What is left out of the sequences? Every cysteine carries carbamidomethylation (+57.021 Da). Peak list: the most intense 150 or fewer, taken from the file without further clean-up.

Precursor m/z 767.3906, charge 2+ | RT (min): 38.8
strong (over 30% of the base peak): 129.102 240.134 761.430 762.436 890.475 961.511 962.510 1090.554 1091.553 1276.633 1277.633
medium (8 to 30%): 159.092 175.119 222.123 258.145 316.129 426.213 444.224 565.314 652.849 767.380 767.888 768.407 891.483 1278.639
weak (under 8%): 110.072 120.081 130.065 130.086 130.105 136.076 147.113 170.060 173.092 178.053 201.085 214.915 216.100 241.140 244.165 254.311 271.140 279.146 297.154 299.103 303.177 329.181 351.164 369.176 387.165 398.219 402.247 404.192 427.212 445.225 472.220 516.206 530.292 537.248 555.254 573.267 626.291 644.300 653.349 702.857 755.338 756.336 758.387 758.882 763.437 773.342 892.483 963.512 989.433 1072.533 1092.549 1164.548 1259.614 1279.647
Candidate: Q[Deamidated]KWEAEPVYVQR [0.99]
Modifications: deamidation on Q1
Share of listed intensity explained: 77%
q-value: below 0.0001
Protein match: Zinc-alpha-2-glycoprotein (AZGP1, P25311)
Location: 166-177
Species: Homo sapiens
Precursor neutral mass: 1532.767 Da
Stretches of unproven order: Q1-K2, P7-V8
Peak annotations:
y(1)	175.119
y(2)	303.177
y(3)	402.247
y(4)	565.314
y(6)	761.430
y(7)	890.475
y(8)	961.511
y(9)	1090.554
y(10)	1276.633
b(2)	258.145
b(3)	444.224
b(4)	573.267
b(5)	644.300
b(6)	773.342
y(9)-H2O	1072.533
y(10)-NH3	1259.614
b(2)-H2O	240.134
b(3)-H2O	426.213
b(4)-H2O	555.254
b(5)-H2O	626.291
b(6)-H2O	755.338
precursor-H2O 2+	758.387
internal WE	316.129
internal WEA	387.165
internal WEAE	516.206
Imm-Y	136.076
Imm-W	159.092
b(2)-H2O isotope	241.140
b(3)-H2O isotope	427.212
b(3) isotope	445.225
b(6)-H2O isotope	756.336
precursor-H2O 2+ isotope	758.882
y(6) isotope	762.436
y(6) 2nd isotope	763.437
y(7) isotope	891.483
y(7) 2nd isotope	892.483
y(8) isotope	962.510
y(8) 2nd isotope	963.512
y(9) isotope	1091.553
y(9) 2nd isotope	1092.549
y(10) isotope	1277.633
y(10) 2nd isotope	1278.639
y(10) 3rd isotope	1279.647

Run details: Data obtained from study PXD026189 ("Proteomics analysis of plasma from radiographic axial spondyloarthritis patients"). Sample species: Homo sapiens. The sample: material: depleted plasma; treatment: adalimumab; clinical group: axial spondyloarthritis, non-responder. Cleavage enzyme: trypsin. For these measurements the instrument was Q Exactive HF.